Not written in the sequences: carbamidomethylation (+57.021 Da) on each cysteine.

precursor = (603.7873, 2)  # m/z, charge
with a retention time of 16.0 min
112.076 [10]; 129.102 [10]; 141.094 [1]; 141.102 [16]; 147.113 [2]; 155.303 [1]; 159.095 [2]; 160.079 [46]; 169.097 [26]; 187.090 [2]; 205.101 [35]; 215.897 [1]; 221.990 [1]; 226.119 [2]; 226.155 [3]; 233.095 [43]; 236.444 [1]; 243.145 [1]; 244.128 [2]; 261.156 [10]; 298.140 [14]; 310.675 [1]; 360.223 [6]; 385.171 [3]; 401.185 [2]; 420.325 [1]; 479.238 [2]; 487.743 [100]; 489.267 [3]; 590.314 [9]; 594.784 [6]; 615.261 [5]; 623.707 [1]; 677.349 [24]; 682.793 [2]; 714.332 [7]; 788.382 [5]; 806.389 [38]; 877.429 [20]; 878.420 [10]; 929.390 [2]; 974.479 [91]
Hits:
#1 MTPAESTEVNK (prob. 99%)
Elemental formula: C49H83N13O20S
Matched intensity: 83%
Order not shown by the fragments: M1-T2
Fragment annotation: 487.74 (y(9)^2+), 974.48 (y(9)), 233.10 (b(2)), 806.39 (y(7)), 205.10 (a(2)), 169.10 (int PA), 677.35 (y(6)), 877.43 (y(8)), 141.10 (int PA-28), 298.14 (int PAE), 261.16 (y(2)), 129.10 (y(1)-18), 590.31 (y(5)), 360.22 (y(3)), 594.78 (prec-18^2+), 788.38 (y(7)-18), 615.26 (int PAESTE), 489.27 (y(4)), 385.17 (int PAES), 147.11 (y(1)), 401.19 (b(4)), 244.13 (y(2)-17), 243.15 (y(2)-18)

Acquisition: Sample from Homo sapiens. Tandem mass spectra were obtained by HCD.